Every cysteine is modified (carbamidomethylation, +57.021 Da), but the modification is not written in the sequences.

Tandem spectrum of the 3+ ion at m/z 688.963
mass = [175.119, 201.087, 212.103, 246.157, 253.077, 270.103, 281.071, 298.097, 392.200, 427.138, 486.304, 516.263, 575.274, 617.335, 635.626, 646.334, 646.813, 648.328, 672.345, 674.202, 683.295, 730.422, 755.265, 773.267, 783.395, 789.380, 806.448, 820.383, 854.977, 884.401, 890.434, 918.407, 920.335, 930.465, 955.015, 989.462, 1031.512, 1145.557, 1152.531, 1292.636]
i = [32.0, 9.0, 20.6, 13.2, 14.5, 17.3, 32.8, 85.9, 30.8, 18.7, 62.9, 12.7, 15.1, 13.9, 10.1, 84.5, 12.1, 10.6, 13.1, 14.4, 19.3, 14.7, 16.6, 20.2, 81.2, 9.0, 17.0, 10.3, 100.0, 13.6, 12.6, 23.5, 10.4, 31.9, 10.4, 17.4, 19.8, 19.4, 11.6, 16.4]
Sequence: CHECSVFNTFHCPTLR (very strong)
Formula: C87H129N27O26S3; Share of listed intensity explained: 63%; Backbone bonds with an ion: 12 of 15; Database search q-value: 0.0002; Protein: Glycosyl-phosphatidylinositol-anchored molecule-like protein (LOC123390346, A0A8U0UVH9); Protein positions: 30-45
Fragment ions:
y1: 175.12
a2: 270.10
b2: 298.10
y6++: 392.20
b3: 427.14
y4: 486.30
y8++: 516.26
y15+++: 635.63
y5: 646.33
y10++: 646.81
b5: 674.20
p-NH3+++: 683.30
b6-H2O: 755.27
b6: 773.27
y6: 783.40
y14++: 884.40
b7: 920.34
y7: 930.47
y8: 1031.51
y9: 1145.56
y10: 1292.64

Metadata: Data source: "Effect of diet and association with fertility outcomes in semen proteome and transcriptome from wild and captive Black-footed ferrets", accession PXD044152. Sample species: Mustela nigripes. Experimental condition: material: semen (pooled by diet group); method: C18 nanoLC 60 min, Orbitrap Exploris 480, data-dependent acquisition. The digest was prepared with trypsin.